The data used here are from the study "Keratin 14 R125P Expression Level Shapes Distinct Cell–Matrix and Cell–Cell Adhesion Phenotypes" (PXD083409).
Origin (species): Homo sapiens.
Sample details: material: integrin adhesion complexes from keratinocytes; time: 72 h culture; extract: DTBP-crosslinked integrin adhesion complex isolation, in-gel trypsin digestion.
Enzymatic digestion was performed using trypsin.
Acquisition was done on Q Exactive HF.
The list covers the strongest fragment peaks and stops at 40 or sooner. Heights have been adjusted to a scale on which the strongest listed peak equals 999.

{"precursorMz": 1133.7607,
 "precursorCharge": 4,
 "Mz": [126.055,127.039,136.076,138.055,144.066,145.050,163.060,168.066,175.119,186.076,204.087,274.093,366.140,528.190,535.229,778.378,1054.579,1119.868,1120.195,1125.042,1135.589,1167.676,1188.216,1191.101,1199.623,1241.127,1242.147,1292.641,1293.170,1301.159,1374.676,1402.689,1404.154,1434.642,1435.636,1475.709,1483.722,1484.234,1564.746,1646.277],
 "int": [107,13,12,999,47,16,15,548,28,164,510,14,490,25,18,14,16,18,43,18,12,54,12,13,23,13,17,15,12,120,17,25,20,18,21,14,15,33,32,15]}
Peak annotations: [(175.119, "y1"), (535.229, "y4"), (1135.589, "y20 2+"), (1054.579, "b9"), (1167.676, "b10"), (138.055, "HexNAc fragment"), (144.066, "HexNAc fragment"), (168.066, "HexNAc-2H2O"), (186.076, "HexNAc-H2O"), (204.087, "HexNAc"), (366.140, "HexHexNAc"), (528.190, "Hex2HexNAc"), (1199.623, "Y0 2+"), (1301.159, "Y1 2+"), (1402.689, "Y2 2+"), (1475.709, "Y2+Fuc 2+"), (1483.722, "Y3 2+"), (1564.746, "Y4 2+"), (1484.234, "Y3 2+ isotope")]
Likeliest peptide: KIESINQQLLPLGNISDNMDR carrying about 2134 Da of N-glycan of unsettled composition
ID confidence: good, 90%